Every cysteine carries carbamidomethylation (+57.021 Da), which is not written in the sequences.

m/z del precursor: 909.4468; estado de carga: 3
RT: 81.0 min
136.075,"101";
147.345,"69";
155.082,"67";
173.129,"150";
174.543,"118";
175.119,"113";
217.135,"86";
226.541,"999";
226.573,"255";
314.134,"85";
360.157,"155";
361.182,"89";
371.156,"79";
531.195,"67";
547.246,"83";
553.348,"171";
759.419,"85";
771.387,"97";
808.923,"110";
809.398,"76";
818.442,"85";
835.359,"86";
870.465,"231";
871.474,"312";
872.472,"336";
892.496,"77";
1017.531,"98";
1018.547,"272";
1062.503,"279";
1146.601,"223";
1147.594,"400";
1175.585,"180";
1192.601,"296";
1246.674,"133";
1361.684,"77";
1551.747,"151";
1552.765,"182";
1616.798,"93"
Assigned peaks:
175.12 → y1 +R
553.35 → y5
1192.60 → y10
1551.75 → y13 +PFD
771.39 → b8
1062.50 → b11 +YAG
1175.59 → b12 +L
1147.59 → a12
360.16 → internal PFD
136.08 → imm(Y)
Candidate: RSPTGSANYAGLPFDPYDYTPLPAR
ID confidence: 90%
Theoretical neutral mass: 2725.3136 Da; Precursor error: +1.8 ppm; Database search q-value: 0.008; From protein: Actin-like ATPase domain-containing protein (FOMPIDRAFT_1134789, S8DL27); Observed mass: 2725.319 Da; Order not fixed by the main ion series: R1-N8, Y9-G11, P13-D15, P16-T20, P21-A24

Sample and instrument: Species sampled: Fomitopsis pinicola. The proteins underwent trypsin digestion. Instrument = Orbitrap Exploris 480.